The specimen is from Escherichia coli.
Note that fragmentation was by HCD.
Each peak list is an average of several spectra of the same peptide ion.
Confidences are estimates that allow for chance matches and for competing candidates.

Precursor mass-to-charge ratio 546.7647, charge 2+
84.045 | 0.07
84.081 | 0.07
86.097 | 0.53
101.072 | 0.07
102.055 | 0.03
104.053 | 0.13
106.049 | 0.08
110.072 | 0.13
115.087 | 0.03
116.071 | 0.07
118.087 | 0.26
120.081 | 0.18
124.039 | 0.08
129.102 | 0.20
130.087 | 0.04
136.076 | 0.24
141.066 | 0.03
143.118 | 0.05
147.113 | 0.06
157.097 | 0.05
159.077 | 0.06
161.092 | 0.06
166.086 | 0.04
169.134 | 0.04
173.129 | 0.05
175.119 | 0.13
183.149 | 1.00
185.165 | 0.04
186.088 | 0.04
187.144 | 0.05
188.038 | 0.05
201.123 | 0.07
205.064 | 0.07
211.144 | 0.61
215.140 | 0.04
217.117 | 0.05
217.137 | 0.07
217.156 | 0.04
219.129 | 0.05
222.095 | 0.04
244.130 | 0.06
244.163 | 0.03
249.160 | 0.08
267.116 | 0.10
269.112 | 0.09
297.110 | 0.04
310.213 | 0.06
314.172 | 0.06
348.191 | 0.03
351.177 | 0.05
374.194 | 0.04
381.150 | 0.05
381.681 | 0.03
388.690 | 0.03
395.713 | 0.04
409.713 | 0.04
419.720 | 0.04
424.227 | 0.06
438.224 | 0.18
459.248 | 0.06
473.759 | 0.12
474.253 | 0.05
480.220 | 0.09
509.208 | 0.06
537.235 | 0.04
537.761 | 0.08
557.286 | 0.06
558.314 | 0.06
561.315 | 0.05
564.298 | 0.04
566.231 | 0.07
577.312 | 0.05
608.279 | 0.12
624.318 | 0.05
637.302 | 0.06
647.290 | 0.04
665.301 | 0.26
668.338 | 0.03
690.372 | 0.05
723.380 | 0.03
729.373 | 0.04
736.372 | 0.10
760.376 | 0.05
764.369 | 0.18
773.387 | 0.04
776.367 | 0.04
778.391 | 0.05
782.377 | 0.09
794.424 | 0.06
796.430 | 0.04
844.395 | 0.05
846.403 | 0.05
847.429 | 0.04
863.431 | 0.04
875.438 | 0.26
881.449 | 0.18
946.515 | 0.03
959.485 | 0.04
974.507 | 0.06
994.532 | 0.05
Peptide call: QGFSDVFHR, probability 0.90
Calculated mass: 1091.5148 Da; Protein: Uncharacterized protein YbjD (ybjD, P75828); Position in protein: 480-488; Species: Escherichia coli; Order not fixed by the main ion series: Q1-G2, S4-D5, F7-H8
Ions assigned:
imm(Q-NH3): 84.045
a_1: 101.072
imm(H): 110.072
imm(F): 120.081
y_1: 175.119
b_2: 186.088
y_3: 459.248
parent-H2O++: 537.761
y_4: 558.314
y_6: 760.376